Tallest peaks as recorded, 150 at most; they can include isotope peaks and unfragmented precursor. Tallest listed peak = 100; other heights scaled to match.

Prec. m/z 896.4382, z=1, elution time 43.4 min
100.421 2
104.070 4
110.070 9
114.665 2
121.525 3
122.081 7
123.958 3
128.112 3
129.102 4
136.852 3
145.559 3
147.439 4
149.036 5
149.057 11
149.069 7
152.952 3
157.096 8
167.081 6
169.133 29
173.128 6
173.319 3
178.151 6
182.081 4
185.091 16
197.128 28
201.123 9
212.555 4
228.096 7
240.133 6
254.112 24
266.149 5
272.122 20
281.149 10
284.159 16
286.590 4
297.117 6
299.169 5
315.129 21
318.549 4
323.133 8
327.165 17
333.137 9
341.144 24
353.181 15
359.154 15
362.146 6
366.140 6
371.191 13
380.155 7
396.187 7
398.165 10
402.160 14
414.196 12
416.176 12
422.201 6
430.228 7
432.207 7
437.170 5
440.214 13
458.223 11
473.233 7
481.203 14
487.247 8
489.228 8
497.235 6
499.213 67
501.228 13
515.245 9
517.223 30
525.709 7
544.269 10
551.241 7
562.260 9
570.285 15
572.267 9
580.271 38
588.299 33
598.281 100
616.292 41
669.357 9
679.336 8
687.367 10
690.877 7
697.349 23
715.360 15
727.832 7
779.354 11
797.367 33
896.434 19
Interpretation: VPSSSGTVY
Estimated probability: 0.99
Modifications: none; Monoisotopic mass: 895.4287 Da; Mass error: +2.5 ppm; Share of listed intensity explained: 51%; Residues whose order the peaks leave open: none
Assignments: 182.081 y1, 281.149 y2, 797.367 y8, 197.128 b2, 284.159 b3, 371.191 b4, 458.223 b5, 515.245 b6, 616.292 b7, 715.360 b8, 779.354 y8-H2O, 353.181 b4-H2O, 440.214 b5-H2O, 497.235 b6-H2O, 598.281 b7-H2O, 697.349 b8-H2O, 169.133 a2, 430.228 a5, 487.247 a6, 588.299 a7, 687.367 a8, 896.434 precursor, 254.112 int(PSS-H2O), 272.122 int(PSS), 333.137 int(SSGT), 359.154 int(PSSS), 416.176 int(PSSSG), 517.223 int(PSSSGT)

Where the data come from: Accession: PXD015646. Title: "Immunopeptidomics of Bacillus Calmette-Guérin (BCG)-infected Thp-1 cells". The sample: organism: Homo sapiens infected with Mycobacterium bovis BCG; strain: THP-1; material: macrophage-like cells (PMA-differentiated); treatment: infection with BCG-GFP; extract: HLA class I-bound peptides (W6/32 immunoprecipitation); fraction: pooled odd HPLC fractions. Was there a digestion step? No, the peptides were measured without protease treatment. Spectra were acquired on Orbitrap Fusion Lumos.